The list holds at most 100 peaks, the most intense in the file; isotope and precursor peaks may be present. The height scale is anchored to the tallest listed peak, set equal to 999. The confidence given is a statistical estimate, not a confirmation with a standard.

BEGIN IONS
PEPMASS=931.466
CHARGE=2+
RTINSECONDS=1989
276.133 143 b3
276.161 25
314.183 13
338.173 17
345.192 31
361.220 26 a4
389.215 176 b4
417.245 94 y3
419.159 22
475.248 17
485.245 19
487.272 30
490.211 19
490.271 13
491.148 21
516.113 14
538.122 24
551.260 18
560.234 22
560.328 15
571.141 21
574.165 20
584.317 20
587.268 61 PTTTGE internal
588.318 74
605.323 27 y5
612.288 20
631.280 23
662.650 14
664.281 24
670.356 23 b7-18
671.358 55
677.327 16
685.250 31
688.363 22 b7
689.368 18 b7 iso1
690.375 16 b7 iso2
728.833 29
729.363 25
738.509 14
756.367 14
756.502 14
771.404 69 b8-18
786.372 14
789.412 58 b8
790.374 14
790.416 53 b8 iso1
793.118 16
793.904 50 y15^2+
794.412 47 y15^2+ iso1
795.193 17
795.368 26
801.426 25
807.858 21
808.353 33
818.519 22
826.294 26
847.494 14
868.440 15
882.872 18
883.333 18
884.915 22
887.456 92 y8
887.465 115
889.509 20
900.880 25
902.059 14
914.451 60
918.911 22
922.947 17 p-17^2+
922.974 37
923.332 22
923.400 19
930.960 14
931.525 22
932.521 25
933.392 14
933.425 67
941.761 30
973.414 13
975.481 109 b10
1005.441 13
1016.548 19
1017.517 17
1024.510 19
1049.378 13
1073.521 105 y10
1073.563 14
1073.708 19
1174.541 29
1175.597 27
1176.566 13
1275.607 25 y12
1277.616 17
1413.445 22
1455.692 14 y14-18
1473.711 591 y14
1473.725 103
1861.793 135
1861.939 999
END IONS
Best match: GAFLPTTTGEPANTSLER
Confidence: 0.90
Lower-ranked matches: none
Share of listed intensity explained: 38%
Cleavages seen: 8 of 17
Species: Caulobacter vibrioides
Peptide ends: one end was not made by the enzyme
Residues the ladder does not order: G1-F3, P5-T6, G9-E10, P11-N13, T14-S15, L16-R18

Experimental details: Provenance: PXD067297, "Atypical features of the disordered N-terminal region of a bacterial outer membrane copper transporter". Organism of origin: Caulobacter vibrioides NA1000. Experimental condition: strain: NA1000; medium: PYE. The proteins had been digested by trypsin. Measured on timsTOF Pro.